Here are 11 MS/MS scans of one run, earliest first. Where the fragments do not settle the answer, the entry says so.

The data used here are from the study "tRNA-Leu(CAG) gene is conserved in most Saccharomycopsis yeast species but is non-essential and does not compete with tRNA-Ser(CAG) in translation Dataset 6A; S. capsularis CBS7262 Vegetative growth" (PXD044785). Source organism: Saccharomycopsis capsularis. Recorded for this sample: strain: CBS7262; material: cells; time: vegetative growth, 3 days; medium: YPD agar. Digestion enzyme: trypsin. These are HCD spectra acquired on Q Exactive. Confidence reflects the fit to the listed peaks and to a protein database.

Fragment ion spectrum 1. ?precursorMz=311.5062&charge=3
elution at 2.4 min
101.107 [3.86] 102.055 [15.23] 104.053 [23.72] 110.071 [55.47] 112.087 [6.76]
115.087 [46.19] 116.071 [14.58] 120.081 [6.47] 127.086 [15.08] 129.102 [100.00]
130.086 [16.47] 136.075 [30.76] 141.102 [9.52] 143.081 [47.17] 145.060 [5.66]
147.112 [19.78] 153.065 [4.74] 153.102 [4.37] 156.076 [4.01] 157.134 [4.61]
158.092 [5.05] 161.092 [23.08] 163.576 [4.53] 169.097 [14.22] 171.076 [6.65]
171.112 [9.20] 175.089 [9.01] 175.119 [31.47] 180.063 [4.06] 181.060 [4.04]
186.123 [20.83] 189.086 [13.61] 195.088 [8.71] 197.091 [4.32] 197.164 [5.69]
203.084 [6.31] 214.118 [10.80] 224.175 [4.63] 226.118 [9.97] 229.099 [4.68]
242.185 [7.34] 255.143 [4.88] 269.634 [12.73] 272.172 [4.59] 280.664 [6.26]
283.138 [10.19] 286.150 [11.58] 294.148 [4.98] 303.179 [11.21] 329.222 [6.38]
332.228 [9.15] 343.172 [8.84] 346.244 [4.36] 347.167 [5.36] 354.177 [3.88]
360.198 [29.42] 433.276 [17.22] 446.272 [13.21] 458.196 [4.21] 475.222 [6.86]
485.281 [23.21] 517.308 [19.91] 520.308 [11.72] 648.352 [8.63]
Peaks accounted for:
147.112  y1 +K
332.228  y2 +K[+57.0215]
446.272  y4 +GG
517.308  y5 +A
648.352  y6 +M
360.198  y7 2+ +A
143.081  b2 +AA
214.118  b3 +A
129.102  y1-H2O
130.086  y1-NH3
115.087  a2
186.123  a3
101.107  immonium K
104.053  immonium M
Peptide: AAAAMAGGK[+57.0215]K
Chance of being right: 70%
Other possibilities: something unlisted (30%)

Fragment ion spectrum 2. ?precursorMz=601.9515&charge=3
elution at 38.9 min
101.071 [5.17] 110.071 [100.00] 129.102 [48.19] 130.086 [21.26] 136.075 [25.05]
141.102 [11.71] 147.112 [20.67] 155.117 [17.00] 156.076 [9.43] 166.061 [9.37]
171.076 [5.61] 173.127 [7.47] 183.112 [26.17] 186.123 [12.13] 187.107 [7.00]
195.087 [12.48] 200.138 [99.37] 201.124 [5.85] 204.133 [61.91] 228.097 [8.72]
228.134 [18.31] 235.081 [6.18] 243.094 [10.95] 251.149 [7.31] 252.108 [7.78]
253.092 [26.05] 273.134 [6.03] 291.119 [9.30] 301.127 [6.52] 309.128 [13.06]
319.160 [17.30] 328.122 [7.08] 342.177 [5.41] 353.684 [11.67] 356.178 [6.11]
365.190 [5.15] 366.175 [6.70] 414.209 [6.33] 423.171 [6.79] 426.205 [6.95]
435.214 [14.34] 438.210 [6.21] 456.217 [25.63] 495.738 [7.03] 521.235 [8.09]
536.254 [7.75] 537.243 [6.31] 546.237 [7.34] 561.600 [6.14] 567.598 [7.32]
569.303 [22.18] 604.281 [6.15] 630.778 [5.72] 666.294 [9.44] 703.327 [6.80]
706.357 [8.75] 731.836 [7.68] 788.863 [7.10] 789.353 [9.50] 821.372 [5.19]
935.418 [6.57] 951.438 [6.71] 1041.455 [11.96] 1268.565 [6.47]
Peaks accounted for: nothing assigned
Peptide: no reliable match

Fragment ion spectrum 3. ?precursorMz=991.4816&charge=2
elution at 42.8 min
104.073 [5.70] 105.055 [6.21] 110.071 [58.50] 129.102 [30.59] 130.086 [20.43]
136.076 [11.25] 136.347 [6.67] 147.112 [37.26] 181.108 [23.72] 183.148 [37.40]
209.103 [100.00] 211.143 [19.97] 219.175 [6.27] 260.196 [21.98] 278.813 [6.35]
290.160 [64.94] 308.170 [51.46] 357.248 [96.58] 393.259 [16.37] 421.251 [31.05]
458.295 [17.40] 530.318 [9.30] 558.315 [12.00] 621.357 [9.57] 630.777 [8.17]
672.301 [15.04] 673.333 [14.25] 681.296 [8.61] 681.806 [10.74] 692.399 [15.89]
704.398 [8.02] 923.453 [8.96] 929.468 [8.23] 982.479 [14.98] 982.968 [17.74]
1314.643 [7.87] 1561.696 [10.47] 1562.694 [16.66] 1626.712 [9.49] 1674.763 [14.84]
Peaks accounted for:
147.112  y1 +K
260.196  y2 +L
357.248  y3 +P
458.295  y4 +T
621.357  y5 +Y
1561.696  y13
1674.763  y14 +L
209.103  b2 +HA
308.170  b3 +V
421.251  b4 +L
558.315  b5 +H
673.333  b6 +D
630.777  b11 2+
681.296  b12 2+ +T
129.102  y1-H2O
130.086  y1-NH3
704.398  y6-H2O
290.160  b3-H2O
672.301  b12-H2O 2+
181.108  a2
393.259  a4
530.318  a5
982.479  prec-H2O 2+
982.968  prec-NH3 2+
183.148  int(PL-CO)
211.143  int(PL)
110.071  immonium H
136.076  immonium Y
1562.694  y13 13C
Peptide: HAVLHDQNSED[+14.0157]TYTPLK
Chance of being right: 50%
Other possibilities: HAVLHDQNSE[+14.0157]DTYTPLK (30%); something unlisted (20%)

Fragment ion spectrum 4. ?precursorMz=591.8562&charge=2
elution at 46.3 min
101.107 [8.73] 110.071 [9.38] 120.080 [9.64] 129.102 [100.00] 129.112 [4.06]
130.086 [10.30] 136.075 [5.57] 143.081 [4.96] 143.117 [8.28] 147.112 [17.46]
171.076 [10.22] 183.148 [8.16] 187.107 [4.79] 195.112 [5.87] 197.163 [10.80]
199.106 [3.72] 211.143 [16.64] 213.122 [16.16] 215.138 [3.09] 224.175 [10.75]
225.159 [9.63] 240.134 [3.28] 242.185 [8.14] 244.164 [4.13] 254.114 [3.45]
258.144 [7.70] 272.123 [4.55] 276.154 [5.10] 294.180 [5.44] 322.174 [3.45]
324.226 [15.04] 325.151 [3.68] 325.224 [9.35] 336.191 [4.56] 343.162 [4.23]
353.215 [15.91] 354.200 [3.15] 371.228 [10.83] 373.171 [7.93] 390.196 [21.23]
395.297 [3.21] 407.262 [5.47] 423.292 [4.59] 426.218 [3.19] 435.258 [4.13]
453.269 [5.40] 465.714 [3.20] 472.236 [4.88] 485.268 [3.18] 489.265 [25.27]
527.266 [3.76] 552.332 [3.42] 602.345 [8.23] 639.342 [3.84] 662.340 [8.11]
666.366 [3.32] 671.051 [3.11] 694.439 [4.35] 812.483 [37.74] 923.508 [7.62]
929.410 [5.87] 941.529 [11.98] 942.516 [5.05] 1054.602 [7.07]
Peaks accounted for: nothing assigned
Peptide: no peptide assigned

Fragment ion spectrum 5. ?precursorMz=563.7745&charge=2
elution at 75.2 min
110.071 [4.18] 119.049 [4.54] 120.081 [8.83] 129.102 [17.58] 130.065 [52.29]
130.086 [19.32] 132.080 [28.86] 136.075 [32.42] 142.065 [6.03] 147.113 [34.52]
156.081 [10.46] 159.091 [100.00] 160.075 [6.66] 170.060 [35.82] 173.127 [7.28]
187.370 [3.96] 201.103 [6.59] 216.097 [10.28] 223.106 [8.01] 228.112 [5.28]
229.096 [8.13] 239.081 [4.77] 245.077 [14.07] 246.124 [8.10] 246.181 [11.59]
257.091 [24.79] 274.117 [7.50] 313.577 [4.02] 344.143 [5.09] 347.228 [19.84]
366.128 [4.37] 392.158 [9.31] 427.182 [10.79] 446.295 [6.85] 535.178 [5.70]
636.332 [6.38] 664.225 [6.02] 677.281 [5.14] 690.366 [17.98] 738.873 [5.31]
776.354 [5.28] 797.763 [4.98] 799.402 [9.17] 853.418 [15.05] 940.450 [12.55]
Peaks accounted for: nothing assigned
Peptide: unknown

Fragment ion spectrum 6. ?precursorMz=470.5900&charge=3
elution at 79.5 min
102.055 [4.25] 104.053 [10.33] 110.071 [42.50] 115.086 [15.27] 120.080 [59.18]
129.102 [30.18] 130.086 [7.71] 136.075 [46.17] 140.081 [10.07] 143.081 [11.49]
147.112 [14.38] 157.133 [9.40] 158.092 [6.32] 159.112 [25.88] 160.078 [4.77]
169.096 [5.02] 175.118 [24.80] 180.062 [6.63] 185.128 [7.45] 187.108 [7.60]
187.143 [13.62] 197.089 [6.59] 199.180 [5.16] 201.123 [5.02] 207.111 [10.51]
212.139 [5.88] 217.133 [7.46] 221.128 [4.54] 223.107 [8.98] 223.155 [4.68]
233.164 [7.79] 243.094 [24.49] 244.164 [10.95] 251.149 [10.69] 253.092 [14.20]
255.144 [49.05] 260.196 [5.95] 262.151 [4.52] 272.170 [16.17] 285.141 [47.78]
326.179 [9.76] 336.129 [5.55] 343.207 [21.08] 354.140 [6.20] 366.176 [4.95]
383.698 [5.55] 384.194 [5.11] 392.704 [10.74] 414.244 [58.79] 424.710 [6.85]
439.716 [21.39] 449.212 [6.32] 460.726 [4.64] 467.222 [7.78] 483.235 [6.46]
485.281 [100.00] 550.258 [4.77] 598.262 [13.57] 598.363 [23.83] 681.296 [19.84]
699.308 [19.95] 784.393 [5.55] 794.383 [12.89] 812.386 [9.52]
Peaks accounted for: nothing assigned
Peptide: none found

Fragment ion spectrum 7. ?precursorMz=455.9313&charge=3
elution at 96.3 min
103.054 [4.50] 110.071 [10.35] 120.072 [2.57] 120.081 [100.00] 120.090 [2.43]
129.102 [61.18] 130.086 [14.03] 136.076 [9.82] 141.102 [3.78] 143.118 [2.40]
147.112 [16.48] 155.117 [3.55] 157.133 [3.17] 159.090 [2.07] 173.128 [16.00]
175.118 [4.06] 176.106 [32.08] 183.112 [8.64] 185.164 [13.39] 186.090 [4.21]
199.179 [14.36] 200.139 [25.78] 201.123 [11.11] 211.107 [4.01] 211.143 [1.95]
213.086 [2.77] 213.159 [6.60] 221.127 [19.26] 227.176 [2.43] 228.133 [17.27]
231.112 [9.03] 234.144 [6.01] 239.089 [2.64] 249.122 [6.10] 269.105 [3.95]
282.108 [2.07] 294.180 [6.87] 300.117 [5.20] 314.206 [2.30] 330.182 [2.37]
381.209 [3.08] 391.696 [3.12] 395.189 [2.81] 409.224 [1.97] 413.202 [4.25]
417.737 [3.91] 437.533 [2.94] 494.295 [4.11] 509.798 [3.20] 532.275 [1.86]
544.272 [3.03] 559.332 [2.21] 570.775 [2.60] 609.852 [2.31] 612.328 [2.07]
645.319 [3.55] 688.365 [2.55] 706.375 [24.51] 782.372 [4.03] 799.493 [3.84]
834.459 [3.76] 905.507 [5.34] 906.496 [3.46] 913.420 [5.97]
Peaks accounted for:
494.295  y4
706.375  y6 +PD
834.459  y7 +K
417.737  y7 2+
905.507  y8 +A
509.798  y9 2+ +L
559.332  y10 2+ +V
609.852  y11 2+ +T
249.122  b2 +FT
688.365  y6-H2O
409.224  y7-NH3 2+
231.112  b2-H2O
330.182  b3-H2O
221.127  a2
314.206  int(TVL)
120.081  immonium F
Peptide: FTVLAKPDKLFS
Chance of being right: 99%
Chemical formula: C66H104N14O17 | Calculated mass: 1364.7704 Da | Error: +1.2 ppm | Bond coverage: 7 of 11 | From protein: Polyamine oxidase (DASC09_052920, A0AAV5QTQ7)

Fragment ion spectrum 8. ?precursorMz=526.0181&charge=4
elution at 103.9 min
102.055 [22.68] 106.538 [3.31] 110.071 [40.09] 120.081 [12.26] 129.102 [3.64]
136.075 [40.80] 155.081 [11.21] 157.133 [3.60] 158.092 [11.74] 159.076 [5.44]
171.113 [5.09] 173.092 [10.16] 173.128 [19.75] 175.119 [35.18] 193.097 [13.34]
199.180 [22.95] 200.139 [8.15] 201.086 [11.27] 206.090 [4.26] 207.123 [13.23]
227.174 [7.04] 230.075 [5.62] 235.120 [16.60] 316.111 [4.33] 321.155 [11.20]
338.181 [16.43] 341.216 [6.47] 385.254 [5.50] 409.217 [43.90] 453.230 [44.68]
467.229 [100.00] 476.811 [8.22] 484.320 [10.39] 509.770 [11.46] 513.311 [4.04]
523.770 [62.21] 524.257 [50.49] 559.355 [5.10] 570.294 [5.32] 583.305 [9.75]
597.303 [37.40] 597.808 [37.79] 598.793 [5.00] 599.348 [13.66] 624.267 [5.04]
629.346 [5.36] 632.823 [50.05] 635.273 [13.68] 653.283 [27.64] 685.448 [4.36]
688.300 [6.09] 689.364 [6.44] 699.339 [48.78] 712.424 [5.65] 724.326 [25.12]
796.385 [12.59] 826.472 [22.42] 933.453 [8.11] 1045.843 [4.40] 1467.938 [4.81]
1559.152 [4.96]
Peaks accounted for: nothing assigned
Peptide: not identified

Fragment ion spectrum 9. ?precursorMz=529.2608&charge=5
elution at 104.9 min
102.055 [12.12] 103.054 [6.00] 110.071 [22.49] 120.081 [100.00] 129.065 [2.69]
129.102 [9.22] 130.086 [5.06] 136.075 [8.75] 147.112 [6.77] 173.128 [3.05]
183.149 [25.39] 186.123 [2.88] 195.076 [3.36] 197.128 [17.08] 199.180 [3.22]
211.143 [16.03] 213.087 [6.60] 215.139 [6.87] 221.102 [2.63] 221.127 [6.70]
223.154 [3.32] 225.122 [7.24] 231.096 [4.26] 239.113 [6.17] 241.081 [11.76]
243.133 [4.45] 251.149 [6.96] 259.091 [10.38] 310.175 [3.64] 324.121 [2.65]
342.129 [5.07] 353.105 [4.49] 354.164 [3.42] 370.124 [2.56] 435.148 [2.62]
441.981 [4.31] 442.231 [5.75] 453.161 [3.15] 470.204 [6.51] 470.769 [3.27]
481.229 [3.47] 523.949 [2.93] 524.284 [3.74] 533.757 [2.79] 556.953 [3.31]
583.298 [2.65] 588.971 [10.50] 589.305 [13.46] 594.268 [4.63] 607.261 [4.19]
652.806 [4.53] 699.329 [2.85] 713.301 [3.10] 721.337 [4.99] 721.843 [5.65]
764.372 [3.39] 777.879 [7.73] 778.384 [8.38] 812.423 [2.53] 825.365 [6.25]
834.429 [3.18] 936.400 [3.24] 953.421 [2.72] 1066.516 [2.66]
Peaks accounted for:
147.112  y1 +K
310.175  y2 +Y
470.204  y3 +C[+57.0215]
607.261  y4 +H
825.365  y6 +FA
953.421  y7 +Q
1066.516  y8 +I
533.757  y8 2+
652.806  y10 2+ +TH
721.337  y11 2+ +H
481.229  y11 3+
777.879  y12 2+ +I
834.429  y13 2+ +L
588.971  y14 3+ +P
243.133  b2 +EL
129.102  y1-H2O
130.086  y1-NH3
936.400  y7-NH3
225.122  b2-H2O
354.164  b3-H2O
713.301  b6-NH3
102.055  a1
215.139  a2
183.149  int(PL-CO)
211.143  int(PL)
221.102  int(HT-H2O)
223.154  int(IH-CO)
231.096  int(EE-CO)
239.113  int(HT)
241.081  int(EE-H2O)
251.149  int(IH)
259.091  int(EE)
110.071  immonium H
120.081  immonium F
136.075  immonium Y
589.305  y14 3+ 13C
721.843  y11 2+ 13C
778.384  y12 2+ 13C
Peptide: ELEEQTFPLIHTHIQFAHC[+57.0215]YK via the M+1 peak
Chance of being right: 60%
Other possibilities: ELEEQ[+0.9840]TFPLIHTHIQFAHC[+57.0215]YK (35%)
From protein: Saccharopine dehydrogenase [NAD(+), L-lysine-forming] (DASC09_034640, A0AAV5QN96)

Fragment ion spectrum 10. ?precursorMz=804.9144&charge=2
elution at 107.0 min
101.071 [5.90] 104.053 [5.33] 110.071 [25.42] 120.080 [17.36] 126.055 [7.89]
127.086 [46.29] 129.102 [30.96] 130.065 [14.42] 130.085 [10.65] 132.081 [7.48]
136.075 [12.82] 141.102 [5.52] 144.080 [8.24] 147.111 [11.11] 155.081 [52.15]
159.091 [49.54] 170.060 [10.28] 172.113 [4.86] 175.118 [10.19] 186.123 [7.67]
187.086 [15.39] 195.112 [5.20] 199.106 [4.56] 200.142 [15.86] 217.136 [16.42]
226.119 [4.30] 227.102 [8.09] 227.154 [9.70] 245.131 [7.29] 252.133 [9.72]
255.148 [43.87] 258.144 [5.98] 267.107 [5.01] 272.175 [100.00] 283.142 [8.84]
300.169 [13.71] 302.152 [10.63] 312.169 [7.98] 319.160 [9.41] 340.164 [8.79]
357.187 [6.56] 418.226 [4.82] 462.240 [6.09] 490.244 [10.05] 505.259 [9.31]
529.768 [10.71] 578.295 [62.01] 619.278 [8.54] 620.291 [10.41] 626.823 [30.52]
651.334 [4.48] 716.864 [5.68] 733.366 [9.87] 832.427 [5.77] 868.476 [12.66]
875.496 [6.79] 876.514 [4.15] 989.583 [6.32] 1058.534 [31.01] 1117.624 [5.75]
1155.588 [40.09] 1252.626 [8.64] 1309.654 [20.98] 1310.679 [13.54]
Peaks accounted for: nothing assigned
Peptide: unassigned

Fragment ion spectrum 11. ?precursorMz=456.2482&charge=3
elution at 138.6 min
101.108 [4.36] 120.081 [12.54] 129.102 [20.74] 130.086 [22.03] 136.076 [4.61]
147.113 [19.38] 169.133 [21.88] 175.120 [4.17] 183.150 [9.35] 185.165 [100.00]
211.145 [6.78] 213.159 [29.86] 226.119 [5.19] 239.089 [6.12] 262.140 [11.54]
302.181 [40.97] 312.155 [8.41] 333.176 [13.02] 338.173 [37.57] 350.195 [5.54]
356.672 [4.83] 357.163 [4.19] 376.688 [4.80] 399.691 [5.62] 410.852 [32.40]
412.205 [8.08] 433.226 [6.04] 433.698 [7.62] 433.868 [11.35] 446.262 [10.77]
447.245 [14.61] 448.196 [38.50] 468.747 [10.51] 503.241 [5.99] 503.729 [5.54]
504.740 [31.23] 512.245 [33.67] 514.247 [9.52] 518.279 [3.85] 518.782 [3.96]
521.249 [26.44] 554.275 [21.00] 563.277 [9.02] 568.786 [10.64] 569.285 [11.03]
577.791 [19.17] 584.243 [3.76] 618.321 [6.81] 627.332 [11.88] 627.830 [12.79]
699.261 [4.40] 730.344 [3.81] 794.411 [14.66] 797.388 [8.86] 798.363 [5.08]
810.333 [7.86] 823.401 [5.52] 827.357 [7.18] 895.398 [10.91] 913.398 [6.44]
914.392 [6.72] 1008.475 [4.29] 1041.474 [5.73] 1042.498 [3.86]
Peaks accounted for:
147.113  y1 +K
262.140  y2 +D
333.176  y3 +A
446.262  y4 +I
521.249  y9 2+
577.791  y10 2+ +L
627.332  y11 2+ +V
213.159  b2 +IV
129.102  y1-H2O
130.086  y1-NH3
827.357  y7-H2O
512.245  y9-H2O 2+
568.786  y10-H2O 2+
618.321  y11-H2O 2+
185.165  a2
183.150  int(LP-CO)
211.145  int(LP)
101.108  immonium K
120.081  immonium F
569.285  y10-H2O 2+ 13C
627.830  y11 2+ 13C
Peptide: IVLPVDFVIADK and a calcium ion in place of two protons (+37.947 Da), position not fixed by the fragments
Chance of being right: 90%
From protein: Phosphoglycerate kinase (DASC09_031200, A0AAV5QN90)